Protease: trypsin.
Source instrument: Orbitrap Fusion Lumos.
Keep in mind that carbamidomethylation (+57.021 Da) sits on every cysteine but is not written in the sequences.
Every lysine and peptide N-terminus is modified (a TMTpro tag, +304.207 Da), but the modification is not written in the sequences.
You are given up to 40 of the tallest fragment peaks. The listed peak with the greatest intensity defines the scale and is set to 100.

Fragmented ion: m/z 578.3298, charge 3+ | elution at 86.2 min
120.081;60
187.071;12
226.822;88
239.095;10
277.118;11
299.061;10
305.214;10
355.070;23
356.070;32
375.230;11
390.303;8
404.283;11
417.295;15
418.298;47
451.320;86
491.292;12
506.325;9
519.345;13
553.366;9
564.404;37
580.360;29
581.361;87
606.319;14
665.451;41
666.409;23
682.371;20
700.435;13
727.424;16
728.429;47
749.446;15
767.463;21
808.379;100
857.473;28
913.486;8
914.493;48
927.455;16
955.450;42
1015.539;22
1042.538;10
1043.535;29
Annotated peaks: 451.32 y1, 564.40 y2, 665.45 y3, 491.29 b1, 606.32 b2, 808.38 b4, 955.45 b5, 927.46 a5, 120.08 imm. F, 305.21 tag ion
ID: WDSDFLTLK (near certain)
Mods: only the fixed ones
Formula: C69[13C]14H127N13[15N]4O22
Calculated monoisotopic mass: 1731.9693 Da
Mass error: -1.0 ppm
Share of listed intensity explained: 37%
Observed mass: 1731.968 Da